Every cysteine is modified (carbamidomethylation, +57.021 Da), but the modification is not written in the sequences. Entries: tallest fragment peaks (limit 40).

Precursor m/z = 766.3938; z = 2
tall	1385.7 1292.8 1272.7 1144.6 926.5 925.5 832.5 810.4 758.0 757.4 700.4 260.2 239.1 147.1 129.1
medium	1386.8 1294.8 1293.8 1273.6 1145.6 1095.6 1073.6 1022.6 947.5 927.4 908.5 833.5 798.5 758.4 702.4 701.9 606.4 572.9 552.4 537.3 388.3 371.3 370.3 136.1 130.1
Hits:
1) EALDRDPEFAQLK [very strong]
PTMs: none; Chemical formula: C67H106N18O23; Calculated monoisotopic mass: 1530.7678 Da; Mass error: +3.4 ppm; Share of listed intensity explained: 67%; Backbone bonds with an ion: 9 of 12; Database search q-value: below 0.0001; Organism: Nitrosopumilus maritimus; Observed mass: 1530.773 Da; Order not shown by the fragments: A2-D4, P7-E8
Fragment ions: 129.1 [y1-H2O] | 147.1 [y1] | 260.2 [y2] | 370.3 [y3-H2O] | 371.3 [y3-NH3] | 388.3 [y3] | 537.3 [b9 2+] | 552.4 [y9 2+] | 572.9 [b10 2+] | 606.4 [y5] | 700.4 [b6] | 701.9 [y12 2+] | 757.4 [p-H2O 2+] | 832.5 [y7] | 833.5 [y7 isotope] | 908.5 [b8-H2O] | 926.5 [b8] | 927.4 [b8 isotope] | 947.5 [y8] | 1073.6 [b9] | 1144.6 [b10] | 1145.6 [b10 isotope] | 1272.7 [b11] | 1273.6 [b11 isotope] | 1385.7 [b12] | 1386.8 [b12 isotope]

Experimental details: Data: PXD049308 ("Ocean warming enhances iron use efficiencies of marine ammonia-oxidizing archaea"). The biological material was derived from Nitrosopumilus maritimus SCM1. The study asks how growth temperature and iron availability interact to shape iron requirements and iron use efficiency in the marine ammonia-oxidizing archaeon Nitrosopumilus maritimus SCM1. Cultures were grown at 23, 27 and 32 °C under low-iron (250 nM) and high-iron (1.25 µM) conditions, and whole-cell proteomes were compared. Experimental condition: strain: SCM1; material: whole cells; medium: trace metal clean medium with 1 mM ammonia. The digest was prepared with trypsin. These spectra were measured on Orbitrap Fusion. Expect fragment mass errors of up to 0.5 m/z.